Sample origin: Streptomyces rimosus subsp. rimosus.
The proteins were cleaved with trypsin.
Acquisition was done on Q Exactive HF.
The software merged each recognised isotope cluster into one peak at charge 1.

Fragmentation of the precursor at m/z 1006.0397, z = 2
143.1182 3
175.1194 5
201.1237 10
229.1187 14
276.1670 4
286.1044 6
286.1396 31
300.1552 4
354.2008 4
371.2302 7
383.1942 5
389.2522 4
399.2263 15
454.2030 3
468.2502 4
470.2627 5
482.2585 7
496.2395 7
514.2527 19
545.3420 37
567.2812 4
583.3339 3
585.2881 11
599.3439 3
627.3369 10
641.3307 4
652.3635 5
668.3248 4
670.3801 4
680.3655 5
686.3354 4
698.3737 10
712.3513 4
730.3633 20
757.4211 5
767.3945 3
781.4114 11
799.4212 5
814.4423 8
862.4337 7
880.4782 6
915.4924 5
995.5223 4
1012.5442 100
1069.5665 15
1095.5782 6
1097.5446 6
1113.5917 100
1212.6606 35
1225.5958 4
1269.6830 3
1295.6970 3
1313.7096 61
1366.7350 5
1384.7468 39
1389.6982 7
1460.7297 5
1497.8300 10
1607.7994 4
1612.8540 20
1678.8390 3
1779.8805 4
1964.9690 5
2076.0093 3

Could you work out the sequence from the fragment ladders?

The precursor at m/z 1006.0397 with charge 2+ has a neutral mass of 2010.065 Da.

y series, reading in from the C-terminus, initial value water plus a proton (19.018):
y1 175.1194: +156.1016 = R
y2 276.1670: +101.0476 = T
y3 389.2522: +113.0852 = L/I
y ion 545.3420: +156.0898 = a gap consistent with R, or G + V
y ion 757.4211: +212.0791 = a gap consistent with D + P
y ion 814.4423: +57.0212 = G
y ion 915.4924: +101.0501 = T
y ion 1012.5442: +97.0518 = P
y ion 1113.5917: +101.0475 = T
y ion 1212.6606: +99.0689 = V
y ion 1313.7096: +101.0490 = T
y ion 1384.7468: +71.0372 = A
y ion 1497.8300: +113.0832 = L/I
y ion 1612.8540: +115.0240 = D
Remaining mass between the last y ion and MH+: 398.22 = a stretch that the mass alone does not identify

The b series goes from the N-terminus, and its starting value is a proton (1.007):
b2 229.1187: +228.1114 = a gap consistent with D + L/I, or E + V, or M + P
b3 286.1396: +57.0209 = G
b4 399.2263: +113.0867 = L/I
b5 514.2527: +115.0264 = D
b6 627.3369: +113.0842 = L/I
b7 698.3737: +71.0368 = A
b8 799.4212: +101.0475 = T

The steps fix [228.1114]GLDLATVTPTG[212.0791][156.0898]LTR, where a mass stands for residues that they leave open. L is written for L/I.

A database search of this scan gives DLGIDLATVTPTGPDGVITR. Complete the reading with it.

228.1114 = DL (calculated 228.111)
212.0791 = PD (calculated 212.080)
156.0898 = GV (calculated 156.090)
Whole peptide: calculated 2010.063 Da, measured 2010.065.

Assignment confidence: firm, 99%
Ions assigned: 175.12 [y1], 276.17 [y2], 389.25 [y3], 545.34 [y5], 757.42 [y7], 814.44 [y8], 915.49 [y9], 1012.54 [y10], 1113.59 [y11], 1212.66 [y12], 1313.71 [y13], 1384.75 [y14], 1497.83 [y15], 1612.85 [y16], 229.12 [b2], 286.14 [b3], 399.23 [b4], 514.25 [b5], 627.34 [b6], 698.37 [b7], 799.42 [b8], 995.52 [y10-NH3], 1095.58 [y11-H2O], 1295.70 [y13-H2O], 1366.74 [y14-H2O], 496.24 [b5-H2O], 680.37 [b7-H2O], 781.41 [b8-H2O], 880.48 [b9-H2O], 201.12 [a2], 371.23 [a4], 599.34 [a6], 670.38 [a7], 300.16 [int(DLA)], 482.26 [int(PDGVI)]